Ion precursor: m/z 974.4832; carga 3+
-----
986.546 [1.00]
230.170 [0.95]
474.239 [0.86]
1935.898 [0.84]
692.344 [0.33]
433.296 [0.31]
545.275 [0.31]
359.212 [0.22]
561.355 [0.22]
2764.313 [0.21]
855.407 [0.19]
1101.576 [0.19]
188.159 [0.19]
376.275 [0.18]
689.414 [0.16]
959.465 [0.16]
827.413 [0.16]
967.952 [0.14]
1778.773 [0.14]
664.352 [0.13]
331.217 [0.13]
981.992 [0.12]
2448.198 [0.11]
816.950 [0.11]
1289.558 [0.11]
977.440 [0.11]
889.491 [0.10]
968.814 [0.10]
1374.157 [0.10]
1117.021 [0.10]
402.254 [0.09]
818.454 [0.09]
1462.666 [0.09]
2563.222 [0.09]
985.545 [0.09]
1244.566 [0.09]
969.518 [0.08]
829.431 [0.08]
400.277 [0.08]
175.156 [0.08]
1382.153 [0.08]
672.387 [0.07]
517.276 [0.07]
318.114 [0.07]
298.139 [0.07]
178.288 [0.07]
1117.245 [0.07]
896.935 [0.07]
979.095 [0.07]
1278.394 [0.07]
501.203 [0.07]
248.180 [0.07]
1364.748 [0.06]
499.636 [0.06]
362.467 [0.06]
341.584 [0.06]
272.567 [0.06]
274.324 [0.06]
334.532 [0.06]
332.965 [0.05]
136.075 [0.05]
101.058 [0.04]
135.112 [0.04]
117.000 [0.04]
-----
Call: [TMT6plex]-EDAFYSW[Dioxidation]ESSK[TMT6plex]DPAEQQGK[TMT6plex]
Probability: 0.85
Other possibilities: something else (0.15)
Formula: C120[13C]12H196N27[15N]3O44
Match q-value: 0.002
Residues whose order the peaks leave open: S6-E8, S9-K11
Peak identities: 376.275 y1, 433.296 y2, 561.355 y3, 689.414 y4, 818.454 y5, 889.491 y6, 986.546 y7, 1101.576 y8, 816.950 y11(2+), 2448.198 y17, 2563.222 y18, 359.212 b1, 474.239 b2, 545.275 b3, 692.344 b4, 855.407 b5, 1289.558 b8, 1935.898 b12, 1117.021 b15(2+), 672.387 y4-17, 969.518 y7-17, 981.992 y13-17(2+), 331.217 a1, 517.276 a3, 664.352 a4, 827.413 a5, 968.814 precursor-17(3+), 298.139 internal-PAE, 136.075 immonium Y, 230.170 tag ion

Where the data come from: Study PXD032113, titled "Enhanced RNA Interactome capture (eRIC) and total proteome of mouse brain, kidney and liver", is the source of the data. The sample was obtained from Mus musculus. The sample: strain: C57BL/6J; genotype: wild type. The digest was prepared with trypsin. Instrument used: Orbitrap Fusion Lumos.